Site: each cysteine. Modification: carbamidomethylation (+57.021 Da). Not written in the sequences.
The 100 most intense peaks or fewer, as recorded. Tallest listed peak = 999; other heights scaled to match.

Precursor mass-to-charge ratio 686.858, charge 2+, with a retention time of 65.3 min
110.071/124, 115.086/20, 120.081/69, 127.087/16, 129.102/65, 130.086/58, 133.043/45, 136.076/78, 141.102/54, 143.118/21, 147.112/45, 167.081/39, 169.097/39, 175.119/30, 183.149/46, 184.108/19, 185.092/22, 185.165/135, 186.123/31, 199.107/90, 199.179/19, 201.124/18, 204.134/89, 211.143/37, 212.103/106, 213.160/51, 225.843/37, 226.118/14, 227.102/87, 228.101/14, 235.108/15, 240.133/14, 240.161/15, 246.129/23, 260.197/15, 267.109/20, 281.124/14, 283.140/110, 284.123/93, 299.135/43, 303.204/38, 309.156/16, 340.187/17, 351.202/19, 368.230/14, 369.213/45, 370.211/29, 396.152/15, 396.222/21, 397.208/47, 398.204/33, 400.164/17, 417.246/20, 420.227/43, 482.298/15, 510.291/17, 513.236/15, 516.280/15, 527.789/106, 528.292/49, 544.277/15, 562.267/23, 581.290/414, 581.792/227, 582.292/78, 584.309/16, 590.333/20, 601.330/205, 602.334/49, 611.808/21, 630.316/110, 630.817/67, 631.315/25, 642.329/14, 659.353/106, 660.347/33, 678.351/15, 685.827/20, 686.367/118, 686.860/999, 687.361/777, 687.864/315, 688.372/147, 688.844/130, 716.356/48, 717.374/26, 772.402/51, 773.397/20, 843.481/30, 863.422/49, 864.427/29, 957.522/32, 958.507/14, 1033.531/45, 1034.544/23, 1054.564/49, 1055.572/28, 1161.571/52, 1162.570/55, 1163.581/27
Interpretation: none found
Observed mass: 1371.701 Da

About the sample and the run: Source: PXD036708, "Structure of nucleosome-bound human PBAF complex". The specimen is from Homo sapiens. Conditions of this sample: strain: Expi293F; material: purified recombinant PBAF complex bound to acetylated nucleosome; treatment: DSS cross-linking with ADP-BeF3. The enzyme used for digestion was trypsin. Fragmentation was carried out by HCD, with Q Exactive as the instrument.